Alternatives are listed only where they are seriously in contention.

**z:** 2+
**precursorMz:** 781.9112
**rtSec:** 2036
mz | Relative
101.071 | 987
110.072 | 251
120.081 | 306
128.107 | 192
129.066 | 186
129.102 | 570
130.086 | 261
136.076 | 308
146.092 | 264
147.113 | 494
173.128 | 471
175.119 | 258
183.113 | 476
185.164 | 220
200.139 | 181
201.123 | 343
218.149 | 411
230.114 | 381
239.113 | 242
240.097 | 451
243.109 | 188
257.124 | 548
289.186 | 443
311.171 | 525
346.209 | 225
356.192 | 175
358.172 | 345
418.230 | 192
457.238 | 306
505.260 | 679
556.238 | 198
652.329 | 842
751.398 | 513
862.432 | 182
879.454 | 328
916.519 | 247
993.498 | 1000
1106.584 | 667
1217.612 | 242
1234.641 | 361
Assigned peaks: y1 +K = 147.113, y2 +A = 218.149, y3 +A = 289.186, y4 +E = 418.230, y5 +S = 505.260, y6 +F = 652.329, y7 +V = 751.398, y8 +Q = 879.454, y9 +N = 993.498, y10 +L = 1106.584, y11 +Q = 1234.641, b2 +VT = 201.123, b4 +QQ = 457.238, y1-H2O = 129.102, y1-NH3 = 130.086, y2-H2O = 200.139, y8-NH3 = 862.432, y11-NH3 = 1217.612, b2-H2O = 183.113, b3-H2O = 311.171, a2 = 173.128, internal TQ = 230.114, internal NQ = 243.109, internal QQ = 257.124, internal QLN = 356.192, internal TQQ = 358.172, imm. Q = 101.071, imm. F = 120.081
Putative peptide: VTQQLNQVFSEAAK
Conf.: near certain, 99%
Modifications: none
Theoretical neutral mass: 1561.8100 Da
Matched intensity: 80%
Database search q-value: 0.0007
From protein: GMP reductase (PCOR1329_LOCUS67150, A0ABN9WGI8)
Precursor neutral mass: 1561.808 Da
Residues the ladder does not order: V1-T2

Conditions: Taxon: Prorocentrum donghaiense. Conditions of this sample: material: cells (field phytoplankton); setting: coastal sea, dinoflagellate bloom area; extract: tryptic peptides, high-pH reversed-phase fraction. The protein sample was treated with trypsin for digestion. Fragmentation by HCD; spectra measured on Q Exactive HF.